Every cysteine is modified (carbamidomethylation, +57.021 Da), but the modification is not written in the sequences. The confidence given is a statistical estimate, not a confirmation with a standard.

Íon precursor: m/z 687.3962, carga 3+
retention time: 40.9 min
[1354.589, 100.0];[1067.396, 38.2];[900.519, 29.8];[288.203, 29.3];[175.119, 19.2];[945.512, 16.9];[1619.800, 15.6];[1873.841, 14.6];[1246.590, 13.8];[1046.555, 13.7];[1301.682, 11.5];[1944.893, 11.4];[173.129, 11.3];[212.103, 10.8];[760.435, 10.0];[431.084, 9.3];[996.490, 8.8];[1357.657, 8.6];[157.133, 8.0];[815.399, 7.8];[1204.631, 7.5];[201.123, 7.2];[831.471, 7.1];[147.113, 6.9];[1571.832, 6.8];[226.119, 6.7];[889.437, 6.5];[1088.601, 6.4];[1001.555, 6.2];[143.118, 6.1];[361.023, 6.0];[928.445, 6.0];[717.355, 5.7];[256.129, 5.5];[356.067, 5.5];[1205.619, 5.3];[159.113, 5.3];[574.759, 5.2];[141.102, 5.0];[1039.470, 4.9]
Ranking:
- YTK[Methyl]K[Methyl]VPQVSTPTLVEVSR	0.35
- none of these	0.65
Neutral mass: 2059.167 Da
What each peak is: y1 at 175.119 | y8 at 900.519 | y9 at 1001.555 | y10 at 1088.601

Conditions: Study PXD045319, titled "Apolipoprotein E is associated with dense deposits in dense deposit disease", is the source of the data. Sample species: Homo sapiens. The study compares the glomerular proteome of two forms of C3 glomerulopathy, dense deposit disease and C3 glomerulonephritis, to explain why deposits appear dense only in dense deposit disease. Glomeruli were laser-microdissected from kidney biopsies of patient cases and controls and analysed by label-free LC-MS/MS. The sample: material: laser-microdissected glomeruli (FFPE kidney biopsy); clinical group: C3 glomerulonephritis. The enzyme used for digestion was trypsin.